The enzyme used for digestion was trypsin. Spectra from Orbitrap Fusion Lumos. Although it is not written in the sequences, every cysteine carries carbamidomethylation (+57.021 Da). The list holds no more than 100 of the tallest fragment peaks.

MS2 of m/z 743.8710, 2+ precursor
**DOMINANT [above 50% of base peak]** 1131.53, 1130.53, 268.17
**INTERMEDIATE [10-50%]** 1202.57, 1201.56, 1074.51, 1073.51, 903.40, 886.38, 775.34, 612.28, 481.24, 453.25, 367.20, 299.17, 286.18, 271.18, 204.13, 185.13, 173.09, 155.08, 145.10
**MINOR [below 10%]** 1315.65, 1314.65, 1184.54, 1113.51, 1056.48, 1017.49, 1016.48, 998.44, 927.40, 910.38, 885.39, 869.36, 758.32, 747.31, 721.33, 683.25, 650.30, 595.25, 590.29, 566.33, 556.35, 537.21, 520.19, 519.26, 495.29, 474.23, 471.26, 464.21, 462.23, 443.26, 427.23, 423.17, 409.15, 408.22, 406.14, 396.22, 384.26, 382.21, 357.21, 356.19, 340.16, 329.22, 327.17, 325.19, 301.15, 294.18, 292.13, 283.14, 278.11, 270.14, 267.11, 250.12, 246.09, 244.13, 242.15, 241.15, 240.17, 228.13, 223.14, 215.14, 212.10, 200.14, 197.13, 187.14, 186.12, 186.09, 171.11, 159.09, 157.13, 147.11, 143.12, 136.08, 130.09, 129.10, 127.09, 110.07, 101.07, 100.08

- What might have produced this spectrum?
  ATLAGGIQYMNYGK (99%)

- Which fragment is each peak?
  268.17 b_3-H2O+, 1131.53 y_10+ M+1, 1130.53 y_10+, 1202.57 y_11+ M+1, 481.24 y_4+, 775.34 y_6+, 1201.56 y_11+, 612.28 y_5+, 173.09 b_2+, 903.40 y_7+, 286.18 b_3+, 367.20 y_3+, 204.13 y_2+, 886.38 y_7-NH3+, 1074.51 y_9+ M+1, 299.17 int. GIQ, 145.10 a_2+, 1073.51 y_9+, 155.08 b_2-H2O+, 185.13 int. LA, 453.25 b_6-H2O+, 187.14 int. TL-CO, 157.13 int. LA-CO, 215.14 int. TL, 129.10 y_1-H2O+, 357.21 b_4+, 464.21 y_4-NH3+, 1017.49 y_8+ M+1, 242.15 int. IQ, 1016.48 y_8+, 409.15 int. YMN, 1315.65 y_12+ M+1, 147.11 y_1+, 228.13 int. GGI, 1113.51 y_10-NH3+, 136.08 Y immonium, 356.19 int. GGIQ, 1314.65 y_12+, 143.12 int. GI-CO, 471.26 b_6+, 758.32 y_6-NH3+, 246.09 int. MN, 396.22 b_5-H2O+, 292.13 int. QY, 329.22 a_4+, 566.33 b_7-H2O+, 197.13 int. TL-H2O, 595.25 y_5-NH3+, 537.21 int. QYMN, 278.11 int. NY, 462.23 int. GIQY, 186.12 y_2-H2O+, 423.17 int. QYM, 186.09 int. AGG, 101.07 Q immonium, 171.11 int. GI, 1184.54 y_11-NH3+, 443.26 a_6+, 130.09 y_1-NH3+, 250.12 int. NY-CO, 1056.48 y_9-NH3+

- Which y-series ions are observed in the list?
  y1, y2, y3, y4, y5, y6, y7, y8, y9, y10, y11 and y12.

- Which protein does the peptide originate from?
  Type IX secretion system membrane protein PorP/SprF (CTM50_03080, A0A0T7APV3), residues 96 to 109; number of other genes with the same peptide: 5.

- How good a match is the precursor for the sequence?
  The m/z should be 743.8716 in theory, so the error is -0.8 ppm.

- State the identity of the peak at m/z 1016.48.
  m/z 1016.48 is labelled y_8+, which refers to the last 8 residues (IQYMNYGK), charge 1+.